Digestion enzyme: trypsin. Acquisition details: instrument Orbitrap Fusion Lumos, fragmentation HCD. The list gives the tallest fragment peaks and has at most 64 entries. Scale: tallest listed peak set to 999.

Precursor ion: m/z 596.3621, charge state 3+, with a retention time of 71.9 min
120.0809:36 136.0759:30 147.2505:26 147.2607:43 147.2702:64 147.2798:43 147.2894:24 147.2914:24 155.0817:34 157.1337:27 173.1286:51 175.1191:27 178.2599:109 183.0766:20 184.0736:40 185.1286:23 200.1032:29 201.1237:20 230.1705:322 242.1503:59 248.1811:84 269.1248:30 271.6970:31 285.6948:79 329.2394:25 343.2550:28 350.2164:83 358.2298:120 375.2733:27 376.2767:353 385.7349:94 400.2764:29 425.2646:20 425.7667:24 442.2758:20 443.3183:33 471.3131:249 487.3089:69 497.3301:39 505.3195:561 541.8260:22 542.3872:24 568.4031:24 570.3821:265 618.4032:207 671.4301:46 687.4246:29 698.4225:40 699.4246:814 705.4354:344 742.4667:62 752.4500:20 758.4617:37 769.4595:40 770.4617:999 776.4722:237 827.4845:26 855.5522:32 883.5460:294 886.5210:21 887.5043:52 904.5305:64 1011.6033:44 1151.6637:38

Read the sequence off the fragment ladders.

Precursor neutral mass is 1786.064 Da (m/z 596.3621, charge state 3+).

y ions, from the C-terminus, starting at water plus a proton (19.018):
y1 376.2767: +357.2589 = K(+229.16)
y2 505.3195: +129.0428 = E
y3 618.4032: +113.0837 = L/I
y4 705.4354: +87.0322 = S
y5 776.4722: +71.0368 = A
y6 904.5305: +128.0583 = Q
Whole peptide (MH+) minus the last y ion: 882.54 = an unresolved gap

b series from the N-terminal end, starting value H+ (1.007):
b1 358.2298: +357.2225 = Q with the terminal +229.16
b2 471.3131: +113.0833 = L/I
b3 570.3821: +99.0690 = V
b4 699.4246: +129.0425 = E
b5 770.4617: +71.0371 = A
b6 883.5460: +113.0843 = L/I
b7 1011.6033: +128.0573 = Q

[TMT6plex]-QLVEALQASLEK[TMT6plex] matches; calculated mass 1786.061 Da. These steps cannot tell L from I.

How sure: 0.99
Annotation: 376.2767 (y1), 505.3195 (y2), 618.4032 (y3), 705.4354 (y4), 776.4722 (y5), 904.5305 (y6), 358.2298 (b1), 471.3131 (b2), 570.3821 (b3), 699.4246 (b4), 770.4617 (b5), 883.5460 (b6), 1011.6033 (b7), 487.3089 (y2-H2O), 687.4246 (y4-H2O), 758.4617 (y5-H2O), 886.5210 (y6-H2O), 887.5043 (y6-NH3), 752.4500 (b5-H2O), 1151.6637 (b9-H2O), 443.3183 (a2), 542.3872 (a3), 671.4301 (a4), 742.4667 (a5), 855.5522 (a6), 157.1337 (int(AL-CO)), 173.1286 (int(SL-CO)), 185.1286 (int(AL)), 200.1032 (int(QA)), 201.1237 (int(SL)), 242.1503 (int(LQ)), 230.1705 (cleaved tag)